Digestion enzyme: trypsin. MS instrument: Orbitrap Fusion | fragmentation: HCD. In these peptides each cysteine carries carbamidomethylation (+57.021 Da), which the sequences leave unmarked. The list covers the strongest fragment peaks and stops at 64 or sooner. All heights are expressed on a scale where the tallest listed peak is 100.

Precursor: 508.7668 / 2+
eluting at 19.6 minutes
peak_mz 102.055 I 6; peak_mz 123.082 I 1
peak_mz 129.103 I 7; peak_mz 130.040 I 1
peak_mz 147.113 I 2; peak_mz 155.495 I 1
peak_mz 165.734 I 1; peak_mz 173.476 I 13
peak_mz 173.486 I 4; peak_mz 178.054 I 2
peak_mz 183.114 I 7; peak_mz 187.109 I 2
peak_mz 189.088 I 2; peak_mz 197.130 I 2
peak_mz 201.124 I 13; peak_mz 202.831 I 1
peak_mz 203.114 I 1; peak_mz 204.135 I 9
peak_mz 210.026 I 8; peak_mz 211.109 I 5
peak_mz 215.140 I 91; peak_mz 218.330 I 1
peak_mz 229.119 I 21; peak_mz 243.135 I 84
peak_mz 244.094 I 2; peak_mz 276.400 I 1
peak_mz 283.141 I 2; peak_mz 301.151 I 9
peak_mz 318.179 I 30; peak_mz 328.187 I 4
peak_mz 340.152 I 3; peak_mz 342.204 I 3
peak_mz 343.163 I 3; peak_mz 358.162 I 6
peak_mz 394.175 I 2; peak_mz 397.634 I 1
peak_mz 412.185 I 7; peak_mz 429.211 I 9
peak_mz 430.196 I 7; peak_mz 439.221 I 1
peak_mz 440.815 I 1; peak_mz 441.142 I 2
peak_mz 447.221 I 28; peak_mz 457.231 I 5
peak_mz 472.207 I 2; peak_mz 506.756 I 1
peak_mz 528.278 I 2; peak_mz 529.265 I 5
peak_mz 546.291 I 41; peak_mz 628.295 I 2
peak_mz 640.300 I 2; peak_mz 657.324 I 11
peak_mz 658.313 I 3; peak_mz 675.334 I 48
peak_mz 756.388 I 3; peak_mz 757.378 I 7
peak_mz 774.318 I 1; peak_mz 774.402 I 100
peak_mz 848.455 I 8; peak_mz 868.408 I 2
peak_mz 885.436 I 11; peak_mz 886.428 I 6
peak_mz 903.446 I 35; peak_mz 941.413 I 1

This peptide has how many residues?
Length: 9 residues.

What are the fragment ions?
147.113 → y1 +K
204.135 → y2 +G
318.179 → y3 +N
447.221 → y4 +E
546.291 → y5 +V
675.334 → y6 +E
774.402 → y7 +V
903.446 → y8 +E
243.135 → b2 +IE
342.204 → b3 +V
129.103 → y1-H2O
187.109 → y2-NH3
301.151 → y3-NH3
429.211 → y4-H2O
430.196 → y4-NH3
528.278 → y5-H2O
529.265 → y5-NH3
657.324 → y6-H2O
658.313 → y6-NH3
756.388 → y7-H2O
757.378 → y7-NH3
885.436 → y8-H2O
215.140 → a2
201.124 → int. EV-CO
211.109 → int. EV-H2O
229.119 → int. EV
244.094 → int. EN
328.187 → int. VEV
340.152 → int. EVE-H2O
343.163 → int. VEN
358.162 → int. EVE
457.231 → int. EVEV
472.207 → int. EVEN
102.055 → E immonium

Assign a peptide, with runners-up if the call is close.
IEVEVENGK (confidence 0.99)

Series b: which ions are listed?
b2 and b3.

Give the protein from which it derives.
Periplasmic [NiFe] hydrogenase large subunit (hynA-1, Q72AS0), residues 38 to 46.